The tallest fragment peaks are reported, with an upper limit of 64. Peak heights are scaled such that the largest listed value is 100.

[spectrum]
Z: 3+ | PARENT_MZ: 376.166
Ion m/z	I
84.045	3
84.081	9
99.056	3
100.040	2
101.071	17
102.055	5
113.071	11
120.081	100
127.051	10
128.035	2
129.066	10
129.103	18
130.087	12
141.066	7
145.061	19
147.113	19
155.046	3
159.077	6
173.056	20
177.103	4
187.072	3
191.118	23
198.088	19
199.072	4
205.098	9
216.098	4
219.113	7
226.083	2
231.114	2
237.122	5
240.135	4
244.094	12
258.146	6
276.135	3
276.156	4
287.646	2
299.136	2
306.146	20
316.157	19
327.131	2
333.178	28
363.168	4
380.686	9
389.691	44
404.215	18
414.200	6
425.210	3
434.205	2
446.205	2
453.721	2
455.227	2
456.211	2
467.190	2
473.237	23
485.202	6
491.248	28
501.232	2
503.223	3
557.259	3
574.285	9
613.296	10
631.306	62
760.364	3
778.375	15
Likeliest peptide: [Acetyl]-NGAFGM[Oxidation]SAGEK
Chance of being right: 0.99
Modified residues: acetylation on the N-terminus and oxidation on M6 | Matched intensity: 55% | Bond coverage: 5 of 10 | Residues the ladder does not order: N1-M6
Annotation:
120.08: immonium F
631.31: y7-CH4SO
333.18: y3
491.25: y5
473.24: y5-H2O
198.09: internal-SAG-H2O
147.11: y1
404.22: y4
129.10: y1-H2O
778.38: y8-CH4SO
130.09: y1-NH3
129.07: a1
574.29: y6-CH4SO
84.08: immonium K-NH3
258.15: y2-H2O
102.06: immonium E
237.12: y5-H2O++
216.10: internal-SAG
276.16: y2
84.05: immonium E-H2O
276.14: internal-GAF

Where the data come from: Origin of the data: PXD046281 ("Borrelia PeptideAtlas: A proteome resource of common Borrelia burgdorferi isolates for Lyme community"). The material is from Borreliella burgdorferi. Experimental condition: run type: fraction series; strain: B31-5A4; extract: total proteome, high pH reversed-phase fractionation; fraction: fraction 5.